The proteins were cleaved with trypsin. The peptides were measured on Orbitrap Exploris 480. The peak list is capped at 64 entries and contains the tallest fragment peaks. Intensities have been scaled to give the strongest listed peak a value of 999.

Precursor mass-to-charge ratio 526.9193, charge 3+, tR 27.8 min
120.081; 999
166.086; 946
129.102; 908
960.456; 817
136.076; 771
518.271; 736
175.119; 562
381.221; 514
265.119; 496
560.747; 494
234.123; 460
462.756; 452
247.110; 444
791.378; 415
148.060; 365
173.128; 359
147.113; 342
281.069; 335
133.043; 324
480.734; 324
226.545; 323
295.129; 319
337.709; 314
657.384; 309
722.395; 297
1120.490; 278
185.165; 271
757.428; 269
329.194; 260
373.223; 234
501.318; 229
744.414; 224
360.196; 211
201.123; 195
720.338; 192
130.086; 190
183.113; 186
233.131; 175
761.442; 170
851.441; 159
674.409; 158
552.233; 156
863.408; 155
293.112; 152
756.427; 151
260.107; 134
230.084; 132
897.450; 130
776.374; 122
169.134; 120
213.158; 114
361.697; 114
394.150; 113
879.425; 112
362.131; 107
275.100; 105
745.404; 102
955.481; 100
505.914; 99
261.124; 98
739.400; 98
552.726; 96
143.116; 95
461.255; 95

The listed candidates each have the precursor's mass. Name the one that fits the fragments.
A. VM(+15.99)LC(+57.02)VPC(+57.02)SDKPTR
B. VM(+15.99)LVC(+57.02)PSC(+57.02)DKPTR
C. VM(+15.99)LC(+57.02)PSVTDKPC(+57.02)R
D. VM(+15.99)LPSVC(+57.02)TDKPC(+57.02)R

VM(+15.99)LVC(+57.02)PSC(+57.02)DKPTR, listed as B. Per candidate, the matched b and y ions number 8 for A, 11 for B, 4 for C and 4 for D.

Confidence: confident
Marked peaks: y1 at 175.119, y3 at 373.223, y4 at 501.318, y6 at 776.374, y7 at 863.408, y8 at 960.456, y8++ at 480.734, y9 at 1120.490, y9++ at 560.747, b2 at 247.110, b3 at 360.196, y9-NH3++ at 552.233, b2-CH4SO at 183.113, immonium C(cam) at 133.043